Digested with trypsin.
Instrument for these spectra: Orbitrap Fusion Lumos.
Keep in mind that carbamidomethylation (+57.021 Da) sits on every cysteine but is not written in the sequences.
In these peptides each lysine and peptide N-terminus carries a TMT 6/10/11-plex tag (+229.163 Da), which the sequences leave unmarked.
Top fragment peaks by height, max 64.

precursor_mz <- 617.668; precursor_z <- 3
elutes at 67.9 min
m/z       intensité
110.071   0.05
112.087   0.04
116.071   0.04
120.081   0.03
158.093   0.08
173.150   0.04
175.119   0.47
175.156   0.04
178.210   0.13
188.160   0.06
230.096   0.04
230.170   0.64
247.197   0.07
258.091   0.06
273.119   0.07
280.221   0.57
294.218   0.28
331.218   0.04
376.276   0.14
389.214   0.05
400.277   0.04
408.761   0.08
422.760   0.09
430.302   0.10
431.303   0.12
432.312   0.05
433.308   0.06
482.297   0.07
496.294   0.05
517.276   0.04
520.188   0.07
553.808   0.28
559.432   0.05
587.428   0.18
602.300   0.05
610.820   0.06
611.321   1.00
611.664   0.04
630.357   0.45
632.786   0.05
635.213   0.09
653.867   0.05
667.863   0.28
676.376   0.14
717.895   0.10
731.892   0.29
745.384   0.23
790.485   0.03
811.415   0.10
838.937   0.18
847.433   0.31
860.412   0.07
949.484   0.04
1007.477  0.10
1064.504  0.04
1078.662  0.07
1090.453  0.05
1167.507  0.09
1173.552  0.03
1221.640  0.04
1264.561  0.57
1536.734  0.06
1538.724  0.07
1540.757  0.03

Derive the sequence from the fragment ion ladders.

The precursor's neutral mass is 1849.982 Da, given m/z 617.668 and charge 3+.

The y-ion series, read from the C-terminus, with a start of 19.018 (water plus a proton):
y1 175.119: +156.101 = R
y3 389.214: +214.095 = maybe D + V; order not shown
y4 517.276: +128.062 = Q
y5 630.357: +113.081 = L/I
y6 745.384: +115.027 = D
y7 860.412: +115.028 = D
y8 1007.477: +147.065 = F
y9 1167.507: +160.030 = C(+57.02)
y10 1264.561: +97.054 = P
From the final y ion to the full peptide (MH+): 586.43 = K(+229.16) with the terminal +229.16

Here is the b series, read from the N-terminus and starting from a proton (1.007):
b1 587.428: +586.421 = K(+229.16) with the terminal +229.16
b? 1221.640: +634.212 = a gap that this step does not resolve

Together the steps give KPCFDDLQ[214.095]R, with each open stretch written as its mass. L is written for L/I.

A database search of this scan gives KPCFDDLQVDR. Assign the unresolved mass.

Gap 214.095 -> VD (214.095)
Total: 1849.976 Da calculated, 1849.982 Da from the precursor.

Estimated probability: 0.99
Peak identities:
* 112.087 = R-17 immonium
* 120.081 = F immonium
* 158.093 = y1-17
* 175.119 = y1
* 230.096 = internal PC-28
* 230.170 = intact tag
* 258.091 = internal PC
* 273.119 = y2-17
* 294.218 = b1^2+
* 389.214 = y3
* 422.760 = b3^2+
* 496.294 = b4^2+
* 517.276 = y4
* 520.188 = internal PCFD
* 553.808 = b5^2+
* 559.432 = a1
* 587.428 = b1
* 611.321 = b6^2+
* 611.664 = p-18^3+
* 630.357 = y5
* 632.786 = y10^2+
* 635.213 = internal PCFDD
* 667.863 = b7^2+
* 731.892 = b8^2+
* 745.384 = y6
* 838.937 = b10^2+
* 860.412 = y7
* 1007.477 = y8
* 1167.507 = y9
* 1221.640 = b6
* 1264.561 = y10